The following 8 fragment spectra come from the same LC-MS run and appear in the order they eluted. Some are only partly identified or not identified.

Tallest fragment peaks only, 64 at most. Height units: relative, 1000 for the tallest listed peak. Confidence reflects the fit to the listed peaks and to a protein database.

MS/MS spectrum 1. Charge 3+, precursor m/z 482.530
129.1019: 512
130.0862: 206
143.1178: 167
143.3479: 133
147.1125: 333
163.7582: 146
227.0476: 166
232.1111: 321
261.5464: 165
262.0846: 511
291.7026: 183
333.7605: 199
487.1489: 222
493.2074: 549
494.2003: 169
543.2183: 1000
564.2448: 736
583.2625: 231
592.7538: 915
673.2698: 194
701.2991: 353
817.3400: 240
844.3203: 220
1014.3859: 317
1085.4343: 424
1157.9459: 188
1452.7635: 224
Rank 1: TC[Carbamidomethyl]VAD[Dehydrated]ESHAGC[Carbamidomethyl]EK
How sure: 55%
Other contenders: TC[Carbamidomethyl]VADES[Dehydrated]HAGC[Carbamidomethyl]EK 20%; TC[Carbamidomethyl]VADE[Dehydrated]SHAGC[Carbamidomethyl]EK 10%
Annotation (best match):
129.1019 → y1-H2O
130.0862 → y1-NH3
147.1125 → y1
262.0846 → b2
493.2074 → y4
543.2183 → y10++
564.2448 → y5
592.7538 → y11++
701.2991 → y6
1014.3859 → y9
1085.4343 → y10

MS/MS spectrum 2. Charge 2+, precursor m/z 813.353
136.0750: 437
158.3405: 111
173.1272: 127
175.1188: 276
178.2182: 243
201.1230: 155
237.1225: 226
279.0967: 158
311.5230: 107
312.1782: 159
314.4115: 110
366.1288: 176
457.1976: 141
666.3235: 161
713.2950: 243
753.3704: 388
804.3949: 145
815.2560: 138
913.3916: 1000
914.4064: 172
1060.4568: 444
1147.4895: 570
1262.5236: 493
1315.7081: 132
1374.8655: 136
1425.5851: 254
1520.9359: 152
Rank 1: VTYDSFC[Carbamidomethyl]SN[Ammonia-loss]GVTHR
How sure: 70%
Annotation:
136.0750 → immonium Y
173.1272 → a2
175.1188 → y1
201.1230 → b2
279.0967 → internal-YD
312.1782 → y2
366.1288 → internal-YDS
457.1976 → y8++
666.3235 → y6
713.2950 → y12++
753.3704 → y7
913.3916 → y8
1060.4568 → y9
1147.4895 → y10
1262.5236 → y11
1425.5851 → y12

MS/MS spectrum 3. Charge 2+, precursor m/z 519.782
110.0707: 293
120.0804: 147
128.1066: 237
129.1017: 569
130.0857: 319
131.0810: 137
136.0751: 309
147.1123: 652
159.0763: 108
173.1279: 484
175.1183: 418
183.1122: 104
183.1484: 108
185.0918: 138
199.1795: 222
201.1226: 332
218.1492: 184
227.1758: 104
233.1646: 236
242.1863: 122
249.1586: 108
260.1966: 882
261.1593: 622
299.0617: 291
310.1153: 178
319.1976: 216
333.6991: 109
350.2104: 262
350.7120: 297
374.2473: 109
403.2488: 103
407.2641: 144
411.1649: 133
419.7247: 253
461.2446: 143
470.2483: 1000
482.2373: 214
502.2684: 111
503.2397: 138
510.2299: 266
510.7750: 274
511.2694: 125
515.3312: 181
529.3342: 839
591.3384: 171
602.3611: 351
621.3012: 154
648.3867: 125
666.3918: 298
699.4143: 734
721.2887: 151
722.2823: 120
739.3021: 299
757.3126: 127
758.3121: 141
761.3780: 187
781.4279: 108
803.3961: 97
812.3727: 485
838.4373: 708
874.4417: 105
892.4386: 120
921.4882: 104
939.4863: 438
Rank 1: VTGDHPITAK
How sure: 99%
Explained intensity: 50%
Annotation:
110.0707 → immonium H
129.1017 → y1-H2O
130.0857 → y1-NH3
131.0810 → internal-TG-CO
147.1123 → y1
159.0763 → internal-TG
173.1279 → a2
183.1122 → b2-H2O
201.1226 → b2
218.1492 → y2
310.1153 → internal-GDH
319.1976 → y3
333.6991 → y6++
419.7247 → y8++
461.2446 → y9-H2O++
470.2483 → y9++
482.2373 → a5
510.2299 → b5
510.7750 → precursor-H2O++
511.2694 → precursor-NH3++
529.3342 → y5
648.3867 → y6-H2O
666.3918 → y6
781.4279 → y7
803.3961 → b8-H2O
838.4373 → y8
874.4417 → b9-H2O
939.4863 → y9

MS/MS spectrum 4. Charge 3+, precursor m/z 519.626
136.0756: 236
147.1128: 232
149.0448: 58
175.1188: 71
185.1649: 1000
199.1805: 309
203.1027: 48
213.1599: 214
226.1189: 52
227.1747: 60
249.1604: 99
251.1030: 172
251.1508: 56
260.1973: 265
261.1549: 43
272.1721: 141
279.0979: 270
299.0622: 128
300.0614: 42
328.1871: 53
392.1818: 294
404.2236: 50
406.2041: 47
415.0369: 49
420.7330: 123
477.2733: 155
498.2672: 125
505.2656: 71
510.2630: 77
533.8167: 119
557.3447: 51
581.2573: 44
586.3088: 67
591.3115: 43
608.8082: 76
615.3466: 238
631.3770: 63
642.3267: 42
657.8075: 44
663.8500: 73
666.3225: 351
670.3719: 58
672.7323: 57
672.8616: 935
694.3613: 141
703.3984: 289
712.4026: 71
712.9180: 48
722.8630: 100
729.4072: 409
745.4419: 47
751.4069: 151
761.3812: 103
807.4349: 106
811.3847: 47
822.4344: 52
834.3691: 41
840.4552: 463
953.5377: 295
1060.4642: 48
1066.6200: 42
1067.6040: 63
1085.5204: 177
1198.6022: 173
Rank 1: VIDYILHGKE[Methyl]DIK
How sure: 40%
Other contenders: VIDYILHGKED[Methyl]IK 35%; VIDYILHGK[Methyl]EDIK 10%
Annotation (best match):
136.0756 → immonium Y
147.1128 → y1
185.1649 → a2
199.1805 → internal-IL-CO
213.1599 → b2
227.1747 → internal-IL
251.1030 → internal-DY-CO
251.1508 → internal-LH
260.1973 → y2
279.0979 → internal-DY
328.1871 → b3
392.1818 → internal-IDY
420.7330 → y7++
477.2733 → y8++
505.2656 → internal-IDYI
533.8167 → y9++
615.3466 → y10++
663.8500 → y11-H2O++
672.8616 → y11++
703.3984 → y6
729.4072 → y12++
840.4552 → y7
953.5377 → y8
1066.6200 → y9

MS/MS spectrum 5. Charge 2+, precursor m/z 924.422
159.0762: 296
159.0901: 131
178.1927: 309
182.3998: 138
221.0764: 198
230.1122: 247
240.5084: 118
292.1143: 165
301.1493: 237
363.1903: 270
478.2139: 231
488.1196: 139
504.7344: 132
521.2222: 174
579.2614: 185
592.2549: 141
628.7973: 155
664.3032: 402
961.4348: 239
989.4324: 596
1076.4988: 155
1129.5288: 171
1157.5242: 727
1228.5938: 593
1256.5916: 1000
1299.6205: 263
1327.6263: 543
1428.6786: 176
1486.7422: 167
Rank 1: SSEVWRDEPAVATGAASD
How sure: 90%
Explained intensity: 72%
Annotation:
159.0762 → internal-TG
159.0901 → immonium W
221.0764 → y2
230.1122 → internal-ATG
292.1143 → y3
301.1493 → internal-ATGA
521.2222 → y6
579.2614 → b10++
592.2549 → y7
628.7973 → b11++
961.4348 → a8
989.4324 → b8
1129.5288 → a10
1157.5242 → b10
1228.5938 → a11
1256.5916 → b11
1327.6263 → b12
1428.6786 → b13

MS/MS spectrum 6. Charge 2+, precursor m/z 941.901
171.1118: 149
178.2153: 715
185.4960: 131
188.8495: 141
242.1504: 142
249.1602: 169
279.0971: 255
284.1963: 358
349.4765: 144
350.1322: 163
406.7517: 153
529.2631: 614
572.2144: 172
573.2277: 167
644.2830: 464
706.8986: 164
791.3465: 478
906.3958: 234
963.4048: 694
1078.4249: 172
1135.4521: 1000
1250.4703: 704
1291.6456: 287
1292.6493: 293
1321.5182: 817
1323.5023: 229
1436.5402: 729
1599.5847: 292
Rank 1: LGIYDADGDGDFDVD[Dehydrated]DAK
How sure: 50%
Other contenders: LGIYDADGDGDFDVDD[Dehydrated]AK 35%
Annotation (best match):
171.1118 → b2
279.0971 → internal-YD
284.1963 → b3
350.1322 → internal-YDA
529.2631 → y5
644.2830 → y6
791.3465 → y7
906.3958 → y8
963.4048 → y9
1078.4249 → y10
1135.4521 → y11
1250.4703 → y12
1321.5182 → y13
1436.5402 → y14
1599.5847 → y15

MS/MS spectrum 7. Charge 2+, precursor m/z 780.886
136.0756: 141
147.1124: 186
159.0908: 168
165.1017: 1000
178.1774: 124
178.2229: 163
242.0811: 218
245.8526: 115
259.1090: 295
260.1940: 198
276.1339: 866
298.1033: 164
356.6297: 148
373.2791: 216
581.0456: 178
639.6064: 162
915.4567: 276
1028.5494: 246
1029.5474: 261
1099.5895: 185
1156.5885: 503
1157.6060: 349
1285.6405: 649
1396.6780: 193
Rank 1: FQEGALD[Dehydrated]DSGWLIK
How sure: 35%
Other contenders: FQEGALDD[Dehydrated]SGWLIK 35%; FQEGALDDS[Dehydrated]GWLIK 15%
Annotation (best match):
147.1124 → y1
159.0908 → immonium W
259.1090 → b2-NH3
260.1940 → y2
276.1339 → b2
373.2791 → y3
915.4567 → y8
1028.5494 → y9
1029.5474 → y9 isotope
1099.5895 → y10
1156.5885 → y11
1285.6405 → y12
1396.6780 → b13-H2O

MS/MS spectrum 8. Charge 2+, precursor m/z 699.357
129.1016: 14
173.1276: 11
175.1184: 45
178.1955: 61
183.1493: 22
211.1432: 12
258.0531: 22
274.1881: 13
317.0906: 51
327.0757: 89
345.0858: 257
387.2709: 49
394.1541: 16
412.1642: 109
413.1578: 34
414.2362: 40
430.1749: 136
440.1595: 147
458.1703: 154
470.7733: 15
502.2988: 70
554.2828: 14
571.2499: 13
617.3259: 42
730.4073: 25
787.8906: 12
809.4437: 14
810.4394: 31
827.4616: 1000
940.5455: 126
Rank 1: C[Carbamidomethyl]N[Ammonia-loss]SLLPLDDIVR
How sure: 75%
Annotation:
175.1184 → y1
183.1493 → internal-LP-CO
211.1432 → internal-LP
258.0531 → b2
274.1881 → y2
317.0906 → a3
327.0757 → b3-H2O
345.0858 → b3
387.2709 → y3
414.2362 → y7++
430.1749 → a4
440.1595 → b4-H2O
458.1703 → b4
470.7733 → y8++
502.2988 → y4
554.2828 → internal-PLDDI
571.2499 → b5
617.3259 → y5
730.4073 → y6
809.4437 → y7-H2O
810.4394 → y7-NH3
827.4616 → y7
940.5455 → y8

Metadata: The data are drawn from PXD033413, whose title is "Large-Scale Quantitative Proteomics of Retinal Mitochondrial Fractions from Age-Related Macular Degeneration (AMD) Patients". Taxon: Homo sapiens. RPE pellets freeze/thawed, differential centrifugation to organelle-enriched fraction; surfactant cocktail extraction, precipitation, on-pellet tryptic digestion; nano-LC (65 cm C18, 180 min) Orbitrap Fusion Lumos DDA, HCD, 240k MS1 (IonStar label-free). Sample details: material: retinal pigment epithelium, organelle-enriched fraction; clinical group: early AMD (Minnesota Grading System stage 2). The proteins had been digested by trypsin. Measurements were performed with Orbitrap Fusion Lumos as the instrument.